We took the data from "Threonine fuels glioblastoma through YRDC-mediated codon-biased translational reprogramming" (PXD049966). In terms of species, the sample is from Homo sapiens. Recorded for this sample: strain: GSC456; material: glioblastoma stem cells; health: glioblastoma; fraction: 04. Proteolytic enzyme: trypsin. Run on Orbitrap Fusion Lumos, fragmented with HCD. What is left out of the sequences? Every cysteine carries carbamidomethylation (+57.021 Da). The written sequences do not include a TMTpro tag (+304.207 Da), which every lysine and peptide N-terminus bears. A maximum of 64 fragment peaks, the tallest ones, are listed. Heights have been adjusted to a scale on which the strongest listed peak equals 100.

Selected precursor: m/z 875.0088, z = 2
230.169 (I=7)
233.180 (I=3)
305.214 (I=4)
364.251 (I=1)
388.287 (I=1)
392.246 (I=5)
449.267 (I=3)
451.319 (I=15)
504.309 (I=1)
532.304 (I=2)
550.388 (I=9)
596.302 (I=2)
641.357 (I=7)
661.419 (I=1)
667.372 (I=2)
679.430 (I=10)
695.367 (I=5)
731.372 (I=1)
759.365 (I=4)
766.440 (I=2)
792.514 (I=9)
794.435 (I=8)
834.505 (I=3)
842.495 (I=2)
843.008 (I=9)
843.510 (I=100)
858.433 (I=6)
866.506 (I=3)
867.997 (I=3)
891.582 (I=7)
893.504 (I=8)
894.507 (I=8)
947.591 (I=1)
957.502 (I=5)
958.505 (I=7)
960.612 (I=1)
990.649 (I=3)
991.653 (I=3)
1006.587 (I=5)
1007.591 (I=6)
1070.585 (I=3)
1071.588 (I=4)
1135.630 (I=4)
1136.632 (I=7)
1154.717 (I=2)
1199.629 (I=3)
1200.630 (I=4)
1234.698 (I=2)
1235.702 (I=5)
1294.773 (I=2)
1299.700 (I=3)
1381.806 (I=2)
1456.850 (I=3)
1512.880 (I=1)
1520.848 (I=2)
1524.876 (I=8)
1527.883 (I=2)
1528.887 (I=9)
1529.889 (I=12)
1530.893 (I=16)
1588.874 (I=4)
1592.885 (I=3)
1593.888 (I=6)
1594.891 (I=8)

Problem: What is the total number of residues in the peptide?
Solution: Its length is 10 residues.

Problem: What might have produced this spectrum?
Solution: SGM(ox)YVVIEVK
Match probability: 99%

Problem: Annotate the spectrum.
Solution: 305.214: intact tag, 364.251: a1, 392.246: b1, 449.267: b2, 451.319: y1, 532.304: b3-CH4SO, 550.388: y2, 596.302: b3, 661.419: y3-H2O, 679.430: y3, 695.367: b4-CH4SO, 731.372: a4, 759.365: b4, 792.514: y4, 794.435: b5-CH4SO, 843.008: parent-CH4SO(2+), 858.433: b5, 891.582: y5, 893.504: b6-CH4SO, 894.507: b6-CH4SO iso1, 957.502: b6, 990.649: y6, 991.653: y6 iso1, 1006.587: b7-CH4SO, 1070.585: b7, 1135.630: b8-CH4SO, 1199.629: b8, 1200.630: b8 iso1, 1234.698: b9-CH4SO

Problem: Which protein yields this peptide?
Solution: Gamma-glutamylcyclotransferase (GGCT, O75223), residues 102 to 111.

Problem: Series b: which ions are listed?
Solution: b1, b2, b3, b4, b5, b6, b7 and b8.

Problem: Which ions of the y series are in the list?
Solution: y1, y2, y3, y4, y5 and y6.

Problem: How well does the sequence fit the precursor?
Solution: Referenced to the computed m/z of 875.0092, the error is -0.5 ppm.